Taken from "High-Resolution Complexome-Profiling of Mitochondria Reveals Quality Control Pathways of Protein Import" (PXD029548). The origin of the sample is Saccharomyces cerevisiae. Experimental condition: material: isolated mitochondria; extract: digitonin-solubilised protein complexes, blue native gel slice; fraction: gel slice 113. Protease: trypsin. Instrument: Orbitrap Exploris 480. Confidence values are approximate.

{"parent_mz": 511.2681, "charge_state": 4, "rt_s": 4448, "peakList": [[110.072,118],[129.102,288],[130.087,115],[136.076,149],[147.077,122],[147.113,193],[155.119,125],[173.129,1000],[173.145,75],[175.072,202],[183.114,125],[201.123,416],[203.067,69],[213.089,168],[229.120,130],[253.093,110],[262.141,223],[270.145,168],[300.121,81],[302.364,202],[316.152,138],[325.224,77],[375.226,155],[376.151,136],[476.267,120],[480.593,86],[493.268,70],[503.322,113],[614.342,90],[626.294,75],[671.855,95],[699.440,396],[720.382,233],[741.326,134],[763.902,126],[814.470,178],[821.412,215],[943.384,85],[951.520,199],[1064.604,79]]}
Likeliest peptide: LSSLDSPDYLHDPVKIDK
Confidence in the match: 0.99
Competing matches: nothing close
Modifications: none; Elemental formula: C91H144N22O31; Bond coverage: 14 of 17; Protein match: D-lactate dehydrogenase [cytochrome] 1, mitochondrial (DLD1, P32891); Observed mass: 2041.043 Da; Residues the ladder does not order: L1-S2, S3-L4, P13-V14
Interpreted peaks: a2 (173.129); b2 (201.123); y6 (699.440); y1-H2O (129.102); y12^2 (720.382); y2 (262.141); y14^2 (821.412); internal SS (175.072); y8 (951.520); y1 (147.113); y7 (814.470); b3-H2O (270.145); internal PD (213.089); y3 (375.226); immonium Y (136.076); internal SLD (316.152); internal PDY (376.151); internal PDYLHD (741.326); internal LD (229.120); y13^2 (763.902); b2-H2O (183.114); internal SS-CO (147.077); y8^2 (476.267); immonium H (110.072); y1-NH3 (130.087); y4 (503.322); internal HD (253.093); y11^2 (671.855); y10^2 (614.342); y12^3 (480.593); internal DSP (300.121); y9 (1064.604); internal PVK (325.224); internal PDYLH (626.294); internal DS (203.067)